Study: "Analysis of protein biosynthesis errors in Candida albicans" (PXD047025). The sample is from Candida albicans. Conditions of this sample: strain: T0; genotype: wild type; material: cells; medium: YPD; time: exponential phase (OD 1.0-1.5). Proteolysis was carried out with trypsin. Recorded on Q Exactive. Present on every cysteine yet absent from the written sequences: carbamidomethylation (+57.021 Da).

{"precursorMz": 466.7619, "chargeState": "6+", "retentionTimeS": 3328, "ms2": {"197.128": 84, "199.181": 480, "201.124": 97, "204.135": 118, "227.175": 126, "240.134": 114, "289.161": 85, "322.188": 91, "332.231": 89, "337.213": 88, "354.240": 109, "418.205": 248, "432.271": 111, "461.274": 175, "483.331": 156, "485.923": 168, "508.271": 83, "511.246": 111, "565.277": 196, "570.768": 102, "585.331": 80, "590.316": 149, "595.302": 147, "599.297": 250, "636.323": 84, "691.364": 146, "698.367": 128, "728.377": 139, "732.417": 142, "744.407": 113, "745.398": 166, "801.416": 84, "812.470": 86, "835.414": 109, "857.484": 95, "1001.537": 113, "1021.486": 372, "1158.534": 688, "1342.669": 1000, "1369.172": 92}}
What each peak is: 204.135 [y2 +GK], 332.231 [y3 +K], 461.274 [y4 +E], 590.316 [y5 +E], 691.364 [y6 +T], 835.414 [y8 +GS], 418.205 [y8²⁺], 1021.486 [y10 +GE], 511.246 [y10²⁺], 1158.534 [y11 +H], 636.323 [y12²⁺ +L], 1342.669 [y13 +A], 728.377 [y14²⁺ +L], 485.923 [y14³⁺], 227.175 [b2 +LL], 483.331 [b4 +KQ], 570.768 [y11-H2O²⁺], 199.181 [a2], 201.124 [int SL], 322.188 [int ALH]
Top candidate: LLKQPKFDLGSLLALHGEGSTEEKGK
Reliability: 0.99
Runners-up: none found
Monoisotopic mass: 2794.5229 Da; Precursor mass error: +1.7 ppm; Explained intensity: 66%; Protein match: Small ribosomal subunit protein eS1 (RPS1, P40910); Protein positions: 217-242; Taxon: Candida albicans; Order not shown by the fragments: K3-Q4, P5-L12, G17-E18, G19-S20, G25-K26